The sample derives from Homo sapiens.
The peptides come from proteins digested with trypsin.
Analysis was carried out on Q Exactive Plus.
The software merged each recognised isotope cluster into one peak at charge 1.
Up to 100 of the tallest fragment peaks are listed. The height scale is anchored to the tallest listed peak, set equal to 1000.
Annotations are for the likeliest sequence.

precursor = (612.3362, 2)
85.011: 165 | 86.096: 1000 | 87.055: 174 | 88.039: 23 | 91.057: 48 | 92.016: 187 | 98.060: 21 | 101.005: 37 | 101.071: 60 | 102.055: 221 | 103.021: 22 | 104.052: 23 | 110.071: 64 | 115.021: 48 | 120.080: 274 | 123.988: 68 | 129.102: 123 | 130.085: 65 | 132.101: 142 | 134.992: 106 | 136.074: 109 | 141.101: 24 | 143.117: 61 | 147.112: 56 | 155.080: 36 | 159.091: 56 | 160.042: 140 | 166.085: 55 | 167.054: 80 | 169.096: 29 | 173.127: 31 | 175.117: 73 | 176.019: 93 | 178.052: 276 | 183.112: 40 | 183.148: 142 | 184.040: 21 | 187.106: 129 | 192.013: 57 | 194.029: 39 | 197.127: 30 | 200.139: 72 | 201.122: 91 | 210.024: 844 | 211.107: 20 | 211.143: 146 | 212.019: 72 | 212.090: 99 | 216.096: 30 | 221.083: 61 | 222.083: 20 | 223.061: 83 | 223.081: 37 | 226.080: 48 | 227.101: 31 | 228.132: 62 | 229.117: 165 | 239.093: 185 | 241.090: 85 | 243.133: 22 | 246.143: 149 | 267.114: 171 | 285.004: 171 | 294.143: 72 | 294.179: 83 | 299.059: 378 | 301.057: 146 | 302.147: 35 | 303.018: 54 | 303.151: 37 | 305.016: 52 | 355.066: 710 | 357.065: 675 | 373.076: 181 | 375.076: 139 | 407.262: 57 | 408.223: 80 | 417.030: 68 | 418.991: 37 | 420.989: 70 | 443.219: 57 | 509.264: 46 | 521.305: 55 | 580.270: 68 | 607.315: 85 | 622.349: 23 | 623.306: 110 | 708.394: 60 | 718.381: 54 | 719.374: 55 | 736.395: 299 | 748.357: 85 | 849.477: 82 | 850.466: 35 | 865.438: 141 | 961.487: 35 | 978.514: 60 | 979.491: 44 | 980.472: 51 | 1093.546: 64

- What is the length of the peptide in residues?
  The peptide is 11 residues long.

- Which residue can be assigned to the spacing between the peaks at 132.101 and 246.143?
  A difference of 114.042 is observed; it matches asparagine (N), residue mass 114.043.

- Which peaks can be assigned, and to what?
  y1 +L at 132.101; y2 +N at 246.143; b2 +IP at 211.143; b4 +PV at 407.262; b5 +N at 521.305; b6 +T at 622.349; b7 +N at 736.395; b8 +L at 849.477; b9 +E at 978.514; y2-H2O at 228.132; y2-NH3 at 229.117; y10-NH3 at 1093.546; b7-H2O at 718.381; b7-NH3 at 719.374; b9-NH3 at 961.487; a2 at 183.148; int. PPV at 294.179; int. PPVN at 408.223; int. NTNL at 443.219; int. PPVNTN at 623.306; immonium L/I at 86.096; immonium N at 87.055; immonium E at 102.055

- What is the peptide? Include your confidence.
  IPPVNTNLENL, 0.99

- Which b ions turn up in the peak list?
  b2, b4, b5, b6, b7, b8 and b9.